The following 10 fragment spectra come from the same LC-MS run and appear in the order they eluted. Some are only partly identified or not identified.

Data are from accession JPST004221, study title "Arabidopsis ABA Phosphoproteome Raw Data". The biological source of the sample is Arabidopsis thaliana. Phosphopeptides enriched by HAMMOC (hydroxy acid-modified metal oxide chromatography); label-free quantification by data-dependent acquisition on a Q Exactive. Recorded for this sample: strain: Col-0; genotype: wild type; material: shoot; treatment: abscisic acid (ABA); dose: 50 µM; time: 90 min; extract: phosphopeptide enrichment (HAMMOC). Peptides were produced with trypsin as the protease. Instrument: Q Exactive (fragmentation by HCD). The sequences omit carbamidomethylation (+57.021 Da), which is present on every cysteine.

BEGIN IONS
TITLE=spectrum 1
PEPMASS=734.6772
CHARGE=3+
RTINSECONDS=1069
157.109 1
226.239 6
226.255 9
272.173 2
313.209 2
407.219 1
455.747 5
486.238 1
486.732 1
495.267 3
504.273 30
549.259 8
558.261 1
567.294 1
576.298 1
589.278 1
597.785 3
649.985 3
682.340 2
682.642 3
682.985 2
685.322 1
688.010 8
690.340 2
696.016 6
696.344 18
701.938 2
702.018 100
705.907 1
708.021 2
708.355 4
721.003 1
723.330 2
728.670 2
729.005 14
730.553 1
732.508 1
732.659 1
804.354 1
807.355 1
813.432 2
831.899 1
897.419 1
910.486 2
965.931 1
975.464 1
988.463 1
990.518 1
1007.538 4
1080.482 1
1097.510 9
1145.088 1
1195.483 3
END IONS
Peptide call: RREESGAANGS(ph)PPPSGGSRPR, 0.85; alternatively another sequence or form, 0.15
Formula: C84H141N34O34P
Precursor neutral mass: 2201.010 Da
Peak labels: 157.109 is b(2)^2, 272.173 is y(2), 313.209 is b(2), 407.219 is y(8)^2, 455.747 is y(9)^2, 486.238 is b(9)^2, 495.267 is y(10)-H2O^2, 504.273 is y(10)^2, 549.259 is b(11)-H3PO4^2, 567.294 is y(12)-H3PO4^2, 597.785 is b(12)-H3PO4^2, 682.642 is y(20)^3, 702.018 is precursor-H3PO4^3, 728.670 is precursor-H2O^3, 729.005 is precursor-NH3^3, 813.432 is y(8), 831.899 is y(18)-H3PO4^2, 910.486 is y(9), 965.931 is b(19)^2, 990.518 is y(10)-NH3, 1007.538 is y(10), 1097.510 is b(11)-H3PO4, 1195.483 is b(11)

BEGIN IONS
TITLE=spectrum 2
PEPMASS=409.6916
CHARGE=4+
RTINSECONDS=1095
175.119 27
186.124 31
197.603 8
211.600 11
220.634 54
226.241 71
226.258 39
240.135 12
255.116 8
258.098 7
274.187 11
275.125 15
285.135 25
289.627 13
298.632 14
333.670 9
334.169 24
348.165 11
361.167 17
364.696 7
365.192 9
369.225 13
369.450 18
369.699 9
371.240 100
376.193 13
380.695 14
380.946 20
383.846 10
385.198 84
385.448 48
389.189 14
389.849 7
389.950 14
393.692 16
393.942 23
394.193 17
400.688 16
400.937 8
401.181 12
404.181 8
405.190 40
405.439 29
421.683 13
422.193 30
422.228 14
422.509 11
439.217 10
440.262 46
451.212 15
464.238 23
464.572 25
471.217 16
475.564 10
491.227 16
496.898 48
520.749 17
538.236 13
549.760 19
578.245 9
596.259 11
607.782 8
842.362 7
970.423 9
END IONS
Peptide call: FHHSSVM(ox)QKS(ph)PVR, 0.99
Formula: C67H107N22O22PS
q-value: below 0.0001
Precursor neutral mass: 1634.737 Da
Peak labels: 175.119 is y(1), 186.124 is y(3)^2, 211.600 is b(3)^2, 220.634 is y(4)-H3PO4^2, 255.116 is b(4)^2, 274.187 is y(2), 275.125 is int HH, 285.135 is b(2), 289.627 is b(5)-H2O^2, 298.632 is b(5)^2, 333.670 is y(5)^2, 348.165 is b(6)^2, 371.240 is y(3), 385.198 is precursor-H3PO4^4, 385.448 is precursor-H3PO4^4+i, 389.189 is y(6)-NH3^2, 393.692 is precursor-CH4SO^4, 393.942 is precursor-CH4SO^4+i, 394.193 is precursor-CH4SO^4+2i, 404.181 is b(3)-H2O, 405.190 is precursor-H2O^4, 405.439 is precursor-NH3^4, 421.683 is b(7)^2, 422.193 is b(3), 422.228 is y(7)-H3PO4^2, 422.509 is b(10)^3, 439.217 is y(7)-CH4SO^2, 440.262 is y(4)-H3PO4, 451.212 is y(11)^3, 471.217 is y(7)^2, 496.898 is y(12)^3, 520.749 is y(8)^2, 538.236 is y(4), 549.760 is b(9)^2, 578.245 is b(5)-H2O, 596.259 is b(5), 607.782 is y(10)^2, 842.362 is b(7), 970.423 is b(8)

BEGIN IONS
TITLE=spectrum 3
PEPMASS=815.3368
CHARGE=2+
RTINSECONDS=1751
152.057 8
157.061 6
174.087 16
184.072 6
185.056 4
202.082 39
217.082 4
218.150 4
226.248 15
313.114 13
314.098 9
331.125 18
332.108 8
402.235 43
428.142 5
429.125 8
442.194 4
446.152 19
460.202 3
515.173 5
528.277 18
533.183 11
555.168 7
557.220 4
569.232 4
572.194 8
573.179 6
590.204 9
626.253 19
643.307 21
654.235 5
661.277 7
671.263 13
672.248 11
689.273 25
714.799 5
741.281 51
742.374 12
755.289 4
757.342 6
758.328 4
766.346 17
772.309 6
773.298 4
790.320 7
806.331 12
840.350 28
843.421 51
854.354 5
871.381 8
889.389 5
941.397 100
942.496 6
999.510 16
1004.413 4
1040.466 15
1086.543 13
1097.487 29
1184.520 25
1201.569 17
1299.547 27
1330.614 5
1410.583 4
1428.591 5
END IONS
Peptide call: NSEDSGVTVDGS(ph)PSAK, 0.98
Formula: C61H101N18O32P
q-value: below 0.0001
Precursor neutral mass: 1628.659 Da
Peak labels: 174.087 is a(2), 184.072 is b(2)-H2O, 185.056 is b(2)-NH3, 202.082 is b(2), 217.082 is int SE, 218.150 is y(2), 313.114 is b(3)-H2O, 314.098 is b(3)-NH3, 331.125 is b(3), 332.108 is int SED, 402.235 is y(4), 428.142 is b(4)-H2O, 429.125 is b(4)-NH3, 446.152 is b(4), 515.173 is b(5)-H2O, 528.277 is y(6)-H3PO4, 533.183 is b(5), 569.232 is y(5), 572.194 is b(6)-H2O, 573.179 is b(6)-NH3, 590.204 is b(6), 626.253 is y(6), 643.307 is y(7)-H3PO4, 661.277 is a(7), 671.263 is b(7)-H2O, 672.248 is b(7)-NH3, 689.273 is b(7), 714.799 is y(14)^2, 741.281 is y(7), 742.374 is y(8)-H3PO4, 766.346 is precursor-H3PO4^2, 772.309 is b(8)-H2O, 773.298 is b(8)-NH3, 790.320 is b(8), 806.331 is precursor-H2O^2, 840.350 is y(8), 843.421 is y(9)-H3PO4, 871.381 is b(9)-H2O, 889.389 is b(9), 941.397 is y(9), 942.496 is y(10)-H3PO4, 999.510 is y(11)-H3PO4, 1004.413 is b(10), 1040.466 is y(10), 1086.543 is y(12)-H3PO4, 1097.487 is y(11), 1184.520 is y(12), 1201.569 is y(13)-H3PO4, 1299.547 is y(13), 1330.614 is y(14)-H3PO4, 1410.583 is y(14)-H2O, 1428.591 is y(14)

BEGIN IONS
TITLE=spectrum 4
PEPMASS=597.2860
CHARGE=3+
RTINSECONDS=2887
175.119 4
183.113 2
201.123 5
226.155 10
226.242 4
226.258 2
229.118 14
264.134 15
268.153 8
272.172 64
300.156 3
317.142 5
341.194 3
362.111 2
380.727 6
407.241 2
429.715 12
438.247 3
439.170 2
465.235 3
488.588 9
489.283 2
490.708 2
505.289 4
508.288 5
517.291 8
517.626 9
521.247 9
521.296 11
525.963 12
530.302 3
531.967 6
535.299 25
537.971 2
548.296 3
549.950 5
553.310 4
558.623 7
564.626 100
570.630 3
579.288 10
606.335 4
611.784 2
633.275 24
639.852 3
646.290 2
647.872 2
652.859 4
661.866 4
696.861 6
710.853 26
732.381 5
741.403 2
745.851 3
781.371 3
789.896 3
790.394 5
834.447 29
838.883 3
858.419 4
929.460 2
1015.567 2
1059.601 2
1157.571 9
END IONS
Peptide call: LDAPRPTT(ph)PKPPS(ph)PR, 0.80; alternatively LDAPRPT(ph)TPKPPS(ph)PR, 0.20
Too few site-determining ions to place the modification firmly.
Precursor neutral mass: 1788.836 Da
Peak labels (first sequence): 175.119 is y(1), 201.123 is a(2), 226.155 is int PK, 229.118 is b(2), 268.153 is b(5)-H2O^2, 272.172 is y(2), 300.156 is b(3), 317.142 is y(5)^2, 341.194 is y(3)-H3PO4, 362.111 is int PPS(ph), 380.727 is y(7)-H3PO4^2, 429.715 is y(7)^2, 438.247 is y(4)-H3PO4, 439.170 is y(3), 521.247 is y(13)^3, 530.302 is b(10)-H3PO4^2, 535.299 is b(5)-H2O, 553.310 is b(5), 564.626 is precursor-H3PO4^3, 579.288 is b(10)^2, 633.275 is y(5), 696.861 is y(12)-H3PO4^2, 710.853 is b(13)-H3PO4^2, 732.381 is y(13)-H3PO4^2, 745.851 is y(12)^2, 781.371 is y(13)^2, 789.896 is y(14)-H3PO4^2, 790.394 is y(14)-H3PO4^2+i, 834.447 is b(8)-H3PO4, 838.883 is y(14)^2, 858.419 is y(7), 1059.601 is b(10)-H3PO4, 1157.571 is b(10)

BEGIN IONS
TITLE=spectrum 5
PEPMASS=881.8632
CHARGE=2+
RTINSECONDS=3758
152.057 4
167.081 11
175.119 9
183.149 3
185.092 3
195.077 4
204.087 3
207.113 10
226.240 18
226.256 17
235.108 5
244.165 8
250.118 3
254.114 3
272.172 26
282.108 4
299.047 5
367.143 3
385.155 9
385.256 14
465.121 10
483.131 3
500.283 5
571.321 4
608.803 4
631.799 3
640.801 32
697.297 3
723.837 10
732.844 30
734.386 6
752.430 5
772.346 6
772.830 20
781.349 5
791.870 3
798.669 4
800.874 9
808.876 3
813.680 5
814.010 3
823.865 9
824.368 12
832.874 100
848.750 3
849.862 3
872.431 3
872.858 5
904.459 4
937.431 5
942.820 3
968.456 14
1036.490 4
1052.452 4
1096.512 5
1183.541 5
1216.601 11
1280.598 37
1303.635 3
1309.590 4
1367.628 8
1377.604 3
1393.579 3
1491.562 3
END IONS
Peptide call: MS(ph)PSPSQSM(ox)YADIPR, 0.98
Formula: C70H112N19O28PS2
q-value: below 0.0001
Precursor neutral mass: 1761.712 Da
Peak labels: 167.081 is int PS-H2O, 175.119 is y(1), 185.092 is int PS, 207.113 is int YA-CO, 235.108 is int YA, 272.172 is y(2), 299.047 is b(2), 385.155 is b(4)-H3PO4, 385.256 is y(3), 465.121 is b(4)-H2O, 483.131 is b(4), 500.283 is y(4), 571.321 is y(5), 608.803 is y(11)-CH4SO^2, 631.799 is y(11)-H2O^2, 640.801 is y(11)^2, 697.297 is b(7)-H3PO4, 723.837 is y(13)-H2O^2, 732.844 is y(13)^2, 734.386 is y(6), 832.874 is precursor-H3PO4^2, 849.862 is precursor-CH4SO^2, 872.858 is precursor-H2O^2, 904.459 is y(8)-CH4SO, 968.456 is y(8), 1096.512 is y(9), 1183.541 is y(10), 1216.601 is y(11)-CH4SO, 1280.598 is y(11), 1303.635 is y(12)-CH4SO, 1367.628 is y(12), 1393.579 is b(13)-H3PO4, 1491.562 is b(13)

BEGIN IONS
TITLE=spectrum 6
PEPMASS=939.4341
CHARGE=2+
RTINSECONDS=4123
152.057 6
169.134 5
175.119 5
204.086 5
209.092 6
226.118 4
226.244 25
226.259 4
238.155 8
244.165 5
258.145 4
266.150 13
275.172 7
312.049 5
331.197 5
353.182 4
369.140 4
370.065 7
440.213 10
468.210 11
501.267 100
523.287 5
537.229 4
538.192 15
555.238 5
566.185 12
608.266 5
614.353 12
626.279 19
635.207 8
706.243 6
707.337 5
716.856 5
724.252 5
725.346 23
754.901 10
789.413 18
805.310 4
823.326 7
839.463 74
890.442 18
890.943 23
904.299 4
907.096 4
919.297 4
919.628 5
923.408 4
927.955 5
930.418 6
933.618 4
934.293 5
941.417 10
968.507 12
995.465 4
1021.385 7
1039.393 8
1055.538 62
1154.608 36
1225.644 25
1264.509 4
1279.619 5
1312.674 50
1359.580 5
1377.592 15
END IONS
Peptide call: SDS(ph)PVSAVSEPQLPEQK, 0.95
Formula: C76H125N20O33P
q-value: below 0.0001
Precursor neutral mass: 1876.854 Da
Peak labels: 226.118 is int PQ, 258.145 is y(2)-NH3, 275.172 is y(2), 369.140 is b(4)-H3PO4, 370.065 is b(3), 468.210 is b(5)-H3PO4, 501.267 is y(4), 538.192 is a(5), 555.238 is b(6)-H3PO4, 566.185 is b(5), 614.353 is y(5), 626.279 is b(7)-H3PO4, 635.207 is b(6)-H2O, 706.243 is b(7)-H2O, 724.252 is b(7), 725.346 is b(8)-H3PO4, 754.901 is y(14)^2, 789.413 is y(15)-H3PO4^2, 805.310 is b(8)-H2O, 823.326 is b(8), 839.463 is y(7), 890.442 is precursor-H3PO4^2, 890.943 is precursor-H3PO4^2+i, 930.418 is precursor-H2O^2, 941.417 is b(10)-H3PO4, 968.507 is y(8), 1021.385 is b(10)-H2O, 1039.393 is b(10), 1055.538 is y(9), 1154.608 is y(10), 1225.644 is y(11), 1264.509 is b(12), 1279.619 is b(13)-H3PO4, 1312.674 is y(12), 1359.580 is b(13)-H2O, 1377.592 is b(13)

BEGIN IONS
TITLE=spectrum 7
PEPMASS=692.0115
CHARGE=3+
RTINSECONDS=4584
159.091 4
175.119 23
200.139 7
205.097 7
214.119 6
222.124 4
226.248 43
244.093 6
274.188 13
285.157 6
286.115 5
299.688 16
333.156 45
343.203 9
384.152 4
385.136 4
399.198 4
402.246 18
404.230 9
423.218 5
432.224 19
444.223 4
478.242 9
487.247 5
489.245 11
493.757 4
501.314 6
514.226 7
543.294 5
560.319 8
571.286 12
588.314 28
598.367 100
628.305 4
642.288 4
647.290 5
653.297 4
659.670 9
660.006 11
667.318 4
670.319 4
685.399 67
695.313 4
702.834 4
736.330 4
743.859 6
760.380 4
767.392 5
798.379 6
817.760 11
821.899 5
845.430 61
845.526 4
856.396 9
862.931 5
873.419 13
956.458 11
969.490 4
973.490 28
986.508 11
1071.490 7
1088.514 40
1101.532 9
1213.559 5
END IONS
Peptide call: FGQVGVGNNLDQCSPVQVR, 0.99
Formula: C87H140N28O29S
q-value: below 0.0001
Precursor neutral mass: 2073.013 Da
Peak labels: 175.119 is y(1), 205.097 is b(2), 214.119 is int GVG, 244.093 is int DQ, 274.188 is y(2), 285.157 is int GQV, 286.115 is int GNN, 299.688 is y(5)^2, 333.156 is b(3), 343.203 is y(6)^2, 399.198 is int GNNL, 402.246 is y(3), 404.230 is a(4), 423.218 is y(7)^2, 432.224 is b(4), 478.242 is y(8)-H2O^2, 487.247 is y(8)^2, 489.245 is b(5), 501.314 is y(4), 560.319 is a(6), 571.286 is b(6)-NH3, 588.314 is b(6), 598.367 is y(5), 628.305 is b(7)-NH3, 685.399 is y(6), 743.859 is y(13)^2, 821.899 is y(15)^2, 845.430 is y(7), 856.396 is b(9)-NH3, 862.931 is y(16)-NH3^2, 873.419 is b(9), 956.458 is y(8)-NH3, 973.490 is y(8), 986.508 is b(10), 1071.490 is y(9)-NH3, 1088.514 is y(9), 1101.532 is b(11)

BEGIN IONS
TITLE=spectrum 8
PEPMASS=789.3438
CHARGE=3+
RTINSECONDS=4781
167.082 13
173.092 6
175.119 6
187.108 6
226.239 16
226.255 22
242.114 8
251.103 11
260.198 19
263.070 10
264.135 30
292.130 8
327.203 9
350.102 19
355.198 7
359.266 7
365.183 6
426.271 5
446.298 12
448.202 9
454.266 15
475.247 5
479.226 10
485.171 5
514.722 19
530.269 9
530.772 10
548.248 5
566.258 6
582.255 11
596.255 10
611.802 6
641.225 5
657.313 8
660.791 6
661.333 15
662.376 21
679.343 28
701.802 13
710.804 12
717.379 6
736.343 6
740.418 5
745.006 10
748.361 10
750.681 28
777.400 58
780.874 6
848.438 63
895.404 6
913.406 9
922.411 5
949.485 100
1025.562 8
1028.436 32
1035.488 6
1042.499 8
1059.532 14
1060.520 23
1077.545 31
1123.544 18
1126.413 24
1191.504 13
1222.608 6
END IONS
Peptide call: S(ph)PPTNSLSM(ox)DYQTADSESVLK, 0.98
Formula: C95H153N24O42PS
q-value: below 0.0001
Precursor neutral mass: 2365.010 Da
Peak labels: 167.082 is b(2)-H3PO4, 173.092 is int TA, 187.108 is int SV, 260.198 is y(2), 263.070 is int M(ox)D, 264.135 is b(3)-H3PO4, 292.130 is int YQ, 350.102 is int SM(ox)D, 359.266 is y(3), 365.183 is b(4)-H3PO4, 446.298 is y(4), 475.247 is y(9)^2, 479.226 is b(5)-H3PO4, 530.269 is y(10)-H2O^2, 530.772 is y(10)-H2O^2+i, 566.258 is b(6)-H3PO4, 611.802 is y(11)-H2O^2, 662.376 is y(6), 679.343 is b(7)-H3PO4, 777.400 is y(7), 848.438 is y(8), 913.406 is b(9)-H3PO4, 949.485 is y(9), 1028.436 is b(10)-H3PO4, 1059.532 is y(10)-H2O, 1060.520 is y(10)-NH3, 1077.545 is y(10), 1126.413 is b(10), 1191.504 is b(11)-H3PO4, 1222.608 is y(11)-H2O

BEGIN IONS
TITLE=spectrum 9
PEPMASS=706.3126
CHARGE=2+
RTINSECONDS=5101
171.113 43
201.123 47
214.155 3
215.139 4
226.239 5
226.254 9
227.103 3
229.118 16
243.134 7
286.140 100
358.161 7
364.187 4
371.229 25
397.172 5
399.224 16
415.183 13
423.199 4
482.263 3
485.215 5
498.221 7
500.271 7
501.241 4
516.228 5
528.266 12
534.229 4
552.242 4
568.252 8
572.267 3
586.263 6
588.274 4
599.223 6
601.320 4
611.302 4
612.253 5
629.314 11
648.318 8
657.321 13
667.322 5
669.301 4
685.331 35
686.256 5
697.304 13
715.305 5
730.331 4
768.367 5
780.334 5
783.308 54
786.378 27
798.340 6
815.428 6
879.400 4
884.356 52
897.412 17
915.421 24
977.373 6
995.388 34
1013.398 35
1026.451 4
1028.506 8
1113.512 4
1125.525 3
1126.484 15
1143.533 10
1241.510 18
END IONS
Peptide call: GLDIETPSHYT(ph)V, 0.99
Formula: C59H91N14O24P
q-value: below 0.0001
Precursor neutral mass: 1410.611 Da
Peak labels: 171.113 is b(2), 201.123 is y(2)-H3PO4, 215.139 is int IE-CO, 229.118 is int LD, 243.134 is int IE, 286.140 is b(3), 358.161 is int DIE, 364.187 is y(3)-H3PO4, 371.229 is a(4), 399.224 is b(4), 415.183 is int ETPS, 423.199 is int TPSH, 485.215 is int PSHY, 500.271 is a(5), 501.241 is y(4)-H3PO4, 528.266 is b(5), 572.267 is y(10)-H3PO4^2, 588.274 is y(5)-H3PO4, 599.223 is y(4), 601.320 is a(6), 611.302 is b(6)-H2O, 612.253 is y(10)-H2O^2, 629.314 is b(6), 657.321 is precursor-H3PO4^2, 685.331 is y(6)-H3PO4, 686.256 is y(5), 697.304 is precursor-H2O^2, 783.308 is y(6), 786.378 is y(7)-H3PO4, 884.356 is y(7), 915.421 is y(8)-H3PO4, 995.388 is y(8)-H2O, 1013.398 is y(8), 1028.506 is y(9)-H3PO4, 1113.512 is b(10), 1126.484 is y(9), 1143.533 is y(10)-H3PO4, 1241.510 is y(10)

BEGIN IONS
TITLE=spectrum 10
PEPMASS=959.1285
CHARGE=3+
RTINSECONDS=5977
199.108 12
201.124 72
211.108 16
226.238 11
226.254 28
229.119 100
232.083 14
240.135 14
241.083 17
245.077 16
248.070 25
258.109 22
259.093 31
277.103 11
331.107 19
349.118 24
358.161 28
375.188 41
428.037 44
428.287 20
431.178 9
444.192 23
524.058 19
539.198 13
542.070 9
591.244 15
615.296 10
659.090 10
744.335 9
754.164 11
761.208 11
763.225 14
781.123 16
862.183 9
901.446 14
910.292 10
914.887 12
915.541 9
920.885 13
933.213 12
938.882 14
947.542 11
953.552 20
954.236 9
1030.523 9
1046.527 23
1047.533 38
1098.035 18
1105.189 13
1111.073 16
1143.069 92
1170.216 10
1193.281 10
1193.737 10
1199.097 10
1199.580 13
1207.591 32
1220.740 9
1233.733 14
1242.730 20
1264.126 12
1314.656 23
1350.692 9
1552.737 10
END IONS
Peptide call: SCTIEPECIIGQHSILM(ox)EGSLVETR, 0.60; alternatively another sequence or form, 0.40
Precursor neutral mass: 2874.364 Da
Peak labels: 248.070 is b(2), 331.107 is b(3)-H2O, 349.118 is b(3), 444.192 is b(4)-H2O, 591.244 is b(5), 1111.073 is y(20)-CH4SO^2, 1143.069 is y(20)^2, 1207.591 is y(21)^2, 1264.126 is y(22)^2, 1314.656 is y(23)^2, 1350.692 is y(12)